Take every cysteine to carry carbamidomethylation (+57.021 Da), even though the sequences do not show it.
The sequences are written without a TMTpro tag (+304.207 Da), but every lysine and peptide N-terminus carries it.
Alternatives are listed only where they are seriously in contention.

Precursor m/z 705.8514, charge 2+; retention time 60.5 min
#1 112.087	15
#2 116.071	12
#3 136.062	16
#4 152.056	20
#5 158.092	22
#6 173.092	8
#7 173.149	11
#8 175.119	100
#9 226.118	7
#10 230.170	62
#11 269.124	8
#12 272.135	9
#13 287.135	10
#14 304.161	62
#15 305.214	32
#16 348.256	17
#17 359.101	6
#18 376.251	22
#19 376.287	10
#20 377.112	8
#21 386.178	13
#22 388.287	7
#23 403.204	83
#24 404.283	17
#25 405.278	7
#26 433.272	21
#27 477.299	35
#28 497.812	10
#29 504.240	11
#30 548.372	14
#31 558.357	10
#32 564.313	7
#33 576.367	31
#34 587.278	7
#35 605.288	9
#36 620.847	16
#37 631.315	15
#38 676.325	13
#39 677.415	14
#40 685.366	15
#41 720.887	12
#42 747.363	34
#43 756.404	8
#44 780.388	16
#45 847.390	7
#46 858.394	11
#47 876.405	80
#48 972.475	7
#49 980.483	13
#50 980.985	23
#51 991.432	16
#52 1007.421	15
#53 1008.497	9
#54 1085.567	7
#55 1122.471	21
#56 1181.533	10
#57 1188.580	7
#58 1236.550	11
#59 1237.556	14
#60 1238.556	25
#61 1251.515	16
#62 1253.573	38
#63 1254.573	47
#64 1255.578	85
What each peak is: 175.119 -> y1 +R, 403.204 -> y3 +NN, 631.315 -> y5 +LD, 847.390 -> y7 +SE, 1007.421 -> y8 +C, 404.283 -> b1 +V, 564.313 -> b2 +C, 780.388 -> b4 +SE, 1008.497 -> b6 +LD, 158.092 -> y1-NH3, 272.135 -> y2-NH3, 386.178 -> y3-NH3, 376.287 -> a1, 359.101 -> internal CSE-H2O, 377.112 -> internal CSE, 112.087 -> Imm-R-NH3, 305.214 -> whole tag
Proposed sequence: VCSELDNNR (high, 99%)
Mods: only the fixed ones
Precursor error: -0.8 ppm
Explained intensity: 29%
Bond coverage: 5 of 8
Measured neutral mass: 1409.688 Da

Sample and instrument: Organism of origin: Homo sapiens. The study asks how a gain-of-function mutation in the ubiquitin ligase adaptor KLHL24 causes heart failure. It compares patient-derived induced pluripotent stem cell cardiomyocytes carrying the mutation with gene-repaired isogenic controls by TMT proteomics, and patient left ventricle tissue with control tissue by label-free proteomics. Cleavage enzyme: trypsin. Mass spectrometer: Orbitrap Exploris 480. Fragmentation method: HCD.